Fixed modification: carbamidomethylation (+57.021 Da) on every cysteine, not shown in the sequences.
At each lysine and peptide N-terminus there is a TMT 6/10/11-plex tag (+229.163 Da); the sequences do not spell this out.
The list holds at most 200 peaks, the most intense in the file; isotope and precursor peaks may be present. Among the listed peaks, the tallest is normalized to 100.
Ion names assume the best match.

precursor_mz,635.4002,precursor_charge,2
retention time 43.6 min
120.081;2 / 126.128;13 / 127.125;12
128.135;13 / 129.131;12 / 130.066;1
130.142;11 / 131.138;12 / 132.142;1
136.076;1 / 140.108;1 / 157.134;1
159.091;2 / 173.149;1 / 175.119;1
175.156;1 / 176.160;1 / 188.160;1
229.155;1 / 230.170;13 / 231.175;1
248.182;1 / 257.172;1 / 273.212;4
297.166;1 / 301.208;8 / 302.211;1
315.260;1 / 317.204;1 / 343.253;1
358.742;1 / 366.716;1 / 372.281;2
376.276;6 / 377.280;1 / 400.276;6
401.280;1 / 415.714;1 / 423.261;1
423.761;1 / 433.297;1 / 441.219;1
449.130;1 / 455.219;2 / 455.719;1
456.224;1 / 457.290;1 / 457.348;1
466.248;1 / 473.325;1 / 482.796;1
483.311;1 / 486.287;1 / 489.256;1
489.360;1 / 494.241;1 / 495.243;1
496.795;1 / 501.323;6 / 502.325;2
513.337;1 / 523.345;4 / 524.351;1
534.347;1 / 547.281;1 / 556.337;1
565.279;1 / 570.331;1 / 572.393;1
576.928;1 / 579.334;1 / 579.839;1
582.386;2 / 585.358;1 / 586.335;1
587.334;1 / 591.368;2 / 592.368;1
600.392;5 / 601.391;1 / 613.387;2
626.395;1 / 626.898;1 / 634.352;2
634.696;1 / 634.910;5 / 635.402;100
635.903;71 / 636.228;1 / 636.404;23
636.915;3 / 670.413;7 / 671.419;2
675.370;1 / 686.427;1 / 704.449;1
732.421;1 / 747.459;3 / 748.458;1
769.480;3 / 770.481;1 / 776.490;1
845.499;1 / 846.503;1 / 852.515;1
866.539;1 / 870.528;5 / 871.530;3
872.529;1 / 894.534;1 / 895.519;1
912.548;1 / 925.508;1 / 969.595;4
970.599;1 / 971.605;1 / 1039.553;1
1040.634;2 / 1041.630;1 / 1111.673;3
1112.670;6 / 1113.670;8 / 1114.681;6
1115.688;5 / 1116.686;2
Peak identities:
y1 +K: 376.28
y2 +F: 523.35
y3 +F: 670.41
y4 +V: 769.48
y5 +T: 870.53
y6 +V: 969.60
b1 +A: 301.21
b2 +V: 400.28
b3 +T: 501.32
b4 +V: 600.39
b5 +F: 747.46
b6 +F: 894.53
y5-H2O: 852.52
b3-H2O: 483.31
b4-H2O: 582.39
a1: 273.21
a2: 372.28
a3: 473.33
a4: 572.39
a6: 866.54
p-H2O++: 626.40
p++: 635.40
Imm-F: 120.08
tag ion: 230.17
reporter: 126.13
reporter: 127.13
reporter: 128.14
reporter: 129.13
reporter: 130.14
reporter: 131.14
reporter iso1: 132.14
tag ion iso1: 231.18
b1 iso1: 302.21
y1 iso1: 377.28
b2 iso1: 401.28
b3 iso1: 502.33
y2 iso1: 524.35
b4 iso1: 601.39
p-H2O++ iso1: 626.90
p++ iso1: 635.90
p++ iso2: 636.40
y3 iso1: 671.42
b5 iso1: 748.46
y4 iso1: 770.48
y5 iso1: 871.53
y5 iso2: 872.53
y6 iso1: 970.60
y6 iso2: 971.61
Best candidate: AVTVFFK
How sure: near certain, 99%
Lower-ranked matches: nothing close
Mods: only the fixed ones; Elemental formula: C57[13C]8H102N10[15N]2O13; Calculated monoisotopic mass: 1268.7898 Da; Error: -3.1 ppm; Cleavages seen: 6 of 6; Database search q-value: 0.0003; Protein match: Monocarboxylate transporter 2 (Slc16a7, O70451)

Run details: This one is from Mus musculus. Recorded for this sample: material: brain; tmt mix: wobbler and wild type; fraction: 12. Proteins were cut into peptides with trypsin. The instrument used was Q Exactive.